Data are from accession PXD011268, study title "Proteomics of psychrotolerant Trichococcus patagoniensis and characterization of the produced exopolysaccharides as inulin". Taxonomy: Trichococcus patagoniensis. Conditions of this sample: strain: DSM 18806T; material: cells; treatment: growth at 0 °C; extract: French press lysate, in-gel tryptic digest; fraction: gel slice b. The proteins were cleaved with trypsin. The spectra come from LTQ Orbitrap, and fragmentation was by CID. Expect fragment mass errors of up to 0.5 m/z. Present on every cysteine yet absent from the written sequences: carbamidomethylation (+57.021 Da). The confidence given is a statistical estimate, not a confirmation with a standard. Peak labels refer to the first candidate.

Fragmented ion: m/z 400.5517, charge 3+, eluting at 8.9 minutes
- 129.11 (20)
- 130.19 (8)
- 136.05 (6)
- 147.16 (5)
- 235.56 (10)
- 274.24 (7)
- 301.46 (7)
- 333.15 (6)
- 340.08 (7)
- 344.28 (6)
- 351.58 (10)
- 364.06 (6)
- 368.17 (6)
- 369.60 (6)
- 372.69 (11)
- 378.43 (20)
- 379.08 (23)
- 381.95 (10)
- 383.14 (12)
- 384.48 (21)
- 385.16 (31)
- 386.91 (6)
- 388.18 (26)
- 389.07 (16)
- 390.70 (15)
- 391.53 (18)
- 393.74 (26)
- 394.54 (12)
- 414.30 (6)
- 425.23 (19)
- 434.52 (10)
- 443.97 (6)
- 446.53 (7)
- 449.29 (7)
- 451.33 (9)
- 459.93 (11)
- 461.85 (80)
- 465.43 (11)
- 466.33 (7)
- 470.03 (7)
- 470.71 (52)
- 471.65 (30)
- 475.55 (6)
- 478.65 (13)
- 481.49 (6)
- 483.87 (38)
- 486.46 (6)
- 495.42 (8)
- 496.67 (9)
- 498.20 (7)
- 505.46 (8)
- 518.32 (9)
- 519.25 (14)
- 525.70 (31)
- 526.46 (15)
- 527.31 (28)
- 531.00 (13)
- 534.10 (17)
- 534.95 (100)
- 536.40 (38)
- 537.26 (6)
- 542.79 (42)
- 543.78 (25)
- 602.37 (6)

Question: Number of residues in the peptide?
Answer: A total of 9 residues.

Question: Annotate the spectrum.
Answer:
y1 +K 147.16
y2 +W 333.15
y7^2 470.71
y8^2 +K 534.95
b5 602.37
b7^2 +KH 434.52
b8^2 +W 527.31
y1-H2O 129.11

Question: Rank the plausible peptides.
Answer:
#1 MKENVKHWK (98%)

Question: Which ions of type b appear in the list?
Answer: b5, b7 and b8.

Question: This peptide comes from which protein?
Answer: Glutamate synthase (NADH) large subunit (C8U37_10539, A0A2T5IMV9), residues 1198 to 1206.

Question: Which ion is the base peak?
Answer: At m/z 534.95: y8^2, corresponding to the last 8 residues (KENVKHWK), charge 2+.

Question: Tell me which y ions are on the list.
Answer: y1, y2, y7 and y8.